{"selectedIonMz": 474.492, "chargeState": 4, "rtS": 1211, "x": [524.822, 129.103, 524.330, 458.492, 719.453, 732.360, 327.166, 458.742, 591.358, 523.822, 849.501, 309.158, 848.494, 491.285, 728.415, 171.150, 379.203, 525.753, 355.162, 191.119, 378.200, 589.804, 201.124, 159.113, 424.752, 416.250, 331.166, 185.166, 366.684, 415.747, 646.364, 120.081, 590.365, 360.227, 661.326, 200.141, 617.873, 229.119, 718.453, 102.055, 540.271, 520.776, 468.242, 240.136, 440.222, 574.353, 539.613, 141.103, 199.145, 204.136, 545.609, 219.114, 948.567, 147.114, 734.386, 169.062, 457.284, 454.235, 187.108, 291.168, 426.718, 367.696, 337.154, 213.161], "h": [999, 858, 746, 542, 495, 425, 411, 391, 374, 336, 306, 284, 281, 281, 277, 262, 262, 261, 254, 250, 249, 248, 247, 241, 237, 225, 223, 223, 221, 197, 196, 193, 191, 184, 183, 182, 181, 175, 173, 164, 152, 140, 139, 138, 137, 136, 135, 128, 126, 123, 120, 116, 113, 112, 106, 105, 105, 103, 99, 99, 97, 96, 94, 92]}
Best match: M[Oxidation]IEDVLKDSEERMRK
Posterior probability: 90%
Mods: oxidation on M1 | Elemental formula: C77H135N23O28S2 | Explained intensity: 21% | Bond coverage: 6 of 14 | Order not shown by the fragments: M1-I2, E3-L6, S9-E11, R12-R14
Fragment ions:
* 102.055 = imm(E)
* 129.103 = y1-H2O+
* 147.114 = y1+
* 458.492 = precursor-CH4SO++++
* 458.742 = precursor-CH4SO++++ M+1
* 468.242 = y7++
* 525.753 = y8++
* 540.271 = b5-CH4SO+
* 545.609 = y13+++
* 589.804 = y9++
* 590.365 = y4+
Probably mixed in: EGSVVVEKVLSSGK [z=3] - y2+ 204.136, y3+ 291.168, y4+ 378.200, y5+ 491.285, y7+ 718.453

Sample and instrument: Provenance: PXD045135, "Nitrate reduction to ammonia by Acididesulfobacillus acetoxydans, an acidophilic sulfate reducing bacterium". Species: Acididesulfobacillus acetoxydans. Experimental condition: strain: DSM 29876; material: cells; medium: anoxic basal medium with glycerol and yeast extract; time: mid-exponential phase; treatment: sulfate as electron acceptor (20 mM sulfate). Proteins were subjected to digestion with trypsin. Tandem mass spectra were obtained on Orbitrap Exploris 480 by means of HCD fragmentation.